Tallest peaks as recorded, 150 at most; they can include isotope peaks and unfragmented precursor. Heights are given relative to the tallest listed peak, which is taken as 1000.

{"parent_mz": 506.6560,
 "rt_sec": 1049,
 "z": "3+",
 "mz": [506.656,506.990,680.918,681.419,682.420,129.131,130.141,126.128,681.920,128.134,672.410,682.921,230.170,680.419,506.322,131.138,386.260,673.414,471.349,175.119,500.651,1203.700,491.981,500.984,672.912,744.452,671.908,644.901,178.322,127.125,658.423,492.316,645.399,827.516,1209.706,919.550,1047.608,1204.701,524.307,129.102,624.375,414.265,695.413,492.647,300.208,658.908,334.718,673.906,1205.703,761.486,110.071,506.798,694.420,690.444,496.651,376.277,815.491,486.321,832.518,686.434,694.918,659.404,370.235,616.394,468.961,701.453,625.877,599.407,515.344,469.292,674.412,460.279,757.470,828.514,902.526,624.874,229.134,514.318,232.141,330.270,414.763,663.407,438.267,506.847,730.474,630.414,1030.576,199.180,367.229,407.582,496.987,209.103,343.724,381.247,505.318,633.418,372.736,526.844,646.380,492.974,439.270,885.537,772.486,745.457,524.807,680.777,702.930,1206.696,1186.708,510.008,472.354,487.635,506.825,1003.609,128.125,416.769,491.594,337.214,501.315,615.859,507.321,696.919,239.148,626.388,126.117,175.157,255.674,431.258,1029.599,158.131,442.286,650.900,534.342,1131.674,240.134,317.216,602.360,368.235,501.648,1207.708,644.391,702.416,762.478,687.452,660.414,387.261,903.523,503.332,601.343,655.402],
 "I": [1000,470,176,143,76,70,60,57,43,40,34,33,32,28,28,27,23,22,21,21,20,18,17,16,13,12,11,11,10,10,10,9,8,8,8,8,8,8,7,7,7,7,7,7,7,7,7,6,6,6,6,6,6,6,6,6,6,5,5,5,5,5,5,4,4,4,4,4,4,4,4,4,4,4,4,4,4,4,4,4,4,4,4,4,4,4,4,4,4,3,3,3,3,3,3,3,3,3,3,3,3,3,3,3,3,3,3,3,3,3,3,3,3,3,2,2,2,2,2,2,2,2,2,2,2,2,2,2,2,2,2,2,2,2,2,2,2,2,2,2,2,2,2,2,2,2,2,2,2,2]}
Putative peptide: IK[TMT6plex]QSAAGTK[TMT6plex]R
Estimated probability: 99%
Elemental formula: C60[13C]8H122N18[15N]2O18
Theoretical neutral mass: 1516.9455 Da
Mass error: +0.4 ppm
Share of listed intensity explained: 52%
Bond coverage: 8 of 9
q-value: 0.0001
Taxon: Homo sapiens
Observed mass: 1516.946 Da
What each peak is: tag reporter at 126.117 | tag reporter at 126.128 | tag reporter at 127.125 | tag reporter at 128.125 | tag reporter at 128.134 | tag reporter at 129.131 | tag reporter at 130.141 | tag reporter at 131.138 | y1 at 175.119 | cleaved tag at 230.170 | b3^2 at 300.208 | y3^2 at 317.216 | b4-H2O^2 at 334.718 | y4-NH3^2 at 337.214 | b4^2 at 343.724 | b5-H2O^2 at 370.235 | y5-NH3^2 at 372.736 | y5^2 at 381.247 | y6^2 at 416.769 | y7^2 at 460.279 | y9^3 at 468.961 | y9^3+i at 469.292 | b2 at 471.349 | b2+i at 472.354 | parent-H2O^3 at 500.651 | parent-H2O^3+i at 500.984 | parent-H2O^3+2i at 501.315 | parent-H2O^3+3i at 501.648 | parent^3 at 506.656 | y2-NH3 at 515.344 | y8^2 at 524.307 | y8^2+i at 524.807 | b3 at 599.407 | y3-NH3 at 616.394 | y3 at 633.418 | K[TMT6plex]QSA internal at 644.391 | b9-H2O^2 at 663.407 | b4 at 686.434 | y4 at 690.444 | y9-NH3^2 at 694.420 | y9-NH3^2+i at 694.918 | y9-NH3^2+2i at 695.413 | y9^2 at 702.930 | y5-NH3 at 744.452 | y5-NH3+i at 745.457 | b5 at 757.470 | y5 at 761.486 | y6-NH3 at 815.491 | y6 at 832.518 | b7 at 885.537 | y7-NH3 at 902.526 | y7-NH3+i at 903.523 | y7 at 919.550 | y8-H2O at 1029.599 | y8-NH3 at 1030.576 | y8 at 1047.608

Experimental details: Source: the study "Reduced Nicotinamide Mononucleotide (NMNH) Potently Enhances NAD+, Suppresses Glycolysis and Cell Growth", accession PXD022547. Sample organism: Homo sapiens. The enzyme used for digestion was trypsin. Fragment spectra were generated by HCD and measured on Orbitrap Fusion Lumos.